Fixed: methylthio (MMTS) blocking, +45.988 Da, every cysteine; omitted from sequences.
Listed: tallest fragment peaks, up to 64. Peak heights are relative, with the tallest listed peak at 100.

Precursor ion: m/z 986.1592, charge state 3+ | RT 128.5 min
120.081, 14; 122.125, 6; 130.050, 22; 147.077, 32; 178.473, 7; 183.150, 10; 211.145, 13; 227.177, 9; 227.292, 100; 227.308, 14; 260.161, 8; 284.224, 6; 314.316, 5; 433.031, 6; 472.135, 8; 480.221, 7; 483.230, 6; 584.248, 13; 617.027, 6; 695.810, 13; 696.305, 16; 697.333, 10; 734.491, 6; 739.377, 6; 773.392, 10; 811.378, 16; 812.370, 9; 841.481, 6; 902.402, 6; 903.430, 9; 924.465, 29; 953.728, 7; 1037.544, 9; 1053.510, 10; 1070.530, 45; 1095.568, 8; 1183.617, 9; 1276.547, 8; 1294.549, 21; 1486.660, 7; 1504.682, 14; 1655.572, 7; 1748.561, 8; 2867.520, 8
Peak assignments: imm(F) = 120.081, y1-NH3 = 130.050, y1 = 147.077, b2 = 227.177, y2 = 260.161, internal-HDIN = 480.221, internal-PSFHD = 584.248, internal-PSFHDI = 697.333, y6 = 739.377, y9-NH3 = 1053.510, y9 = 1070.530, y10 = 1183.617, b13-H2O = 1276.547, b13 = 1294.549, b15 = 1504.682
Matches:
  LLSDDGDSVGYGDPLVAVLPSFHDINIQ (90%)
Mods: none | Elemental formula: C132H202N32O45 | Error: +1.9 ppm | Intensity explained: 39% | Backbone bonds with an ion: 8 of 27 | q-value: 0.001 | Neutral mass: 2955.456 Da

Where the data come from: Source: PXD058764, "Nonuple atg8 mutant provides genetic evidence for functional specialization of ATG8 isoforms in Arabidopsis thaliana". Organism(s): Arabidopsis thaliana. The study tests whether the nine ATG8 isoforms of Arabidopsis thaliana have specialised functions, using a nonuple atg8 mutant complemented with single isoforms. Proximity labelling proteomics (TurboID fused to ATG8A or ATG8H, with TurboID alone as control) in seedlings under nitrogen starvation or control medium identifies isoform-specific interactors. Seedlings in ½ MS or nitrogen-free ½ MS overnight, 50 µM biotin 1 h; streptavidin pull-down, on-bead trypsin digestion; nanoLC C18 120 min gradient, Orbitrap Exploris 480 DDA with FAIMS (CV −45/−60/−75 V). Recorded for this sample: strain: Col-0; material: seedlings, 7-day-old; extract: streptavidin pull-down of biotinylated proteins, on-bead trypsin digest. The digesting enzyme was trypsin. Mass spectrometer: Orbitrap Exploris 480. Fragmentation method: HCD.